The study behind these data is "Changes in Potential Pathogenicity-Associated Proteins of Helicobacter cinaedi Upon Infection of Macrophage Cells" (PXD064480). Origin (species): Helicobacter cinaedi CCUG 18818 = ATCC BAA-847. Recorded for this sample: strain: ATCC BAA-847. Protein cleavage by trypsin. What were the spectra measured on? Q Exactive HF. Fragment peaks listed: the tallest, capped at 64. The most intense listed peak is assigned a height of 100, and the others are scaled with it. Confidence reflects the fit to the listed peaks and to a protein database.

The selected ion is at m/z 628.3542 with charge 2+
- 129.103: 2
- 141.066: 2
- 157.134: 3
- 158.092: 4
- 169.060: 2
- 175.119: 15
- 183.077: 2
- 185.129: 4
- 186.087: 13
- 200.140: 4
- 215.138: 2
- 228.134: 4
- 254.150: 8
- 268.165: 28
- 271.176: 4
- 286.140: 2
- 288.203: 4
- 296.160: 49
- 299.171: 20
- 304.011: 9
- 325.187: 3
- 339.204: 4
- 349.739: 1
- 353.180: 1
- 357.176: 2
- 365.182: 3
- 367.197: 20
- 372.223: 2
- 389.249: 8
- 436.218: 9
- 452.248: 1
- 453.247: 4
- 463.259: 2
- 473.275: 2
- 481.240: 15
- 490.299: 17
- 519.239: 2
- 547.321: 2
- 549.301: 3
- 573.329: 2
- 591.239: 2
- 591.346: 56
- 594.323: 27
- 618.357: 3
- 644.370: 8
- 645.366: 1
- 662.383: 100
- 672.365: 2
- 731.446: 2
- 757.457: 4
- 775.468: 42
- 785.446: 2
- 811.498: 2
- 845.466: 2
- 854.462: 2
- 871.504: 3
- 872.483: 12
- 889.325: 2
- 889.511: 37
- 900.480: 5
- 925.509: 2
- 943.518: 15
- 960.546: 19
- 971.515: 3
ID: (-17.03)-QAIANLATTTLR - 99%
Elemental formula: C54H94N16O18; Calculated mass: 1254.6932 Da; Precursor error: +0.5 ppm; Backbone bonds with an ion: 10 of 11; Protein: Mec-2 family protein (HCBAA847_1951, A0AAI8MPP6); Protein's organism: Helicobacter cinaedi; Order not fixed by the main ion series: Q1-A2
Peak assignments: 175.119 is y1; 288.203 is y2; 389.249 is y3; 490.299 is y4; 591.346 is y5; 662.383 is y6; 775.468 is y7; 889.511 is y8; 960.546 is y9; 183.077 is b2; 296.160 is b3; 367.197 is b4; 481.240 is b5; 594.323 is b6; 158.092 is y1-NH3; 271.176 is y2-NH3; 372.223 is y3-NH3; 473.275 is y4-NH3; 644.370 is y6-H2O; 757.457 is y7-H2O; 871.504 is y8-H2O; 872.483 is y8-NH3; 943.518 is y9-NH3; 268.165 is a3; 339.204 is a4; 453.247 is a5; 157.134 is int(AI-CO); 185.129 is int(AI); 186.087 is int(AN); 200.140 is int(NL-CO); 215.138 is int(TL); 228.134 is int(NL); 299.171 is int(IAN)